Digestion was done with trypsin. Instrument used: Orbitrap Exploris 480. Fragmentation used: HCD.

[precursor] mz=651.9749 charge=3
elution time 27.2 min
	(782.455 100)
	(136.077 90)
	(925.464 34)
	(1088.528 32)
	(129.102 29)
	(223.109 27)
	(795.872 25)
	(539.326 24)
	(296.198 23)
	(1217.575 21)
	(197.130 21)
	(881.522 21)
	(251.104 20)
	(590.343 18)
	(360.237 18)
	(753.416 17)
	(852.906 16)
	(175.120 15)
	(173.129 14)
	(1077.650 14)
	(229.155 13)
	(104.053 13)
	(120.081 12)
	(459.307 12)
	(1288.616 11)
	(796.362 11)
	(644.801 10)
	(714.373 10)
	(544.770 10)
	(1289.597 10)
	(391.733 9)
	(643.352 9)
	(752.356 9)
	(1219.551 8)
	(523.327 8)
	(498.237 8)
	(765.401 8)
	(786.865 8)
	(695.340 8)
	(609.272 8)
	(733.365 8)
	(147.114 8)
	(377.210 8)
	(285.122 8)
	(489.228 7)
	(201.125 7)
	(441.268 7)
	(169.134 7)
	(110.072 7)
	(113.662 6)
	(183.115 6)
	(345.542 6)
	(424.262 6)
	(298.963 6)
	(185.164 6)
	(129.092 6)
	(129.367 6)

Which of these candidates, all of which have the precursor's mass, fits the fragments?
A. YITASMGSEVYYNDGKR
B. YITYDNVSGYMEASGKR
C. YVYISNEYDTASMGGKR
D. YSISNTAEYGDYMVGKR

It's D: YSISNTAEYGDYMVGKR.

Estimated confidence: 99%
Assignments: 175.120: y1, 360.237: y3, 459.307: y4, 590.343: y5, 753.416: y6, 377.210: y6(2+), 925.464: y8, 1088.528: y9, 544.770: y9(2+), 1217.575: y10, 1288.616: y11, 644.801: y11(2+), 695.340: y12(2+), 752.356: y13(2+), 795.872: y14(2+), 251.104: b2, 786.865: y14-H2O(2+), 223.109: a2, 173.129: internal SI-CO, 183.115: internal SI-H2O, 201.125: internal SI, 104.053: imm M, 136.077: imm Y
Looks chimeric with: AGVPVVPGSPGVLR, charge 2, m/z 652.89; its peaks: 424.262: b5, 523.327: b6, 782.455: y8, 881.522: y9, 1077.650: y11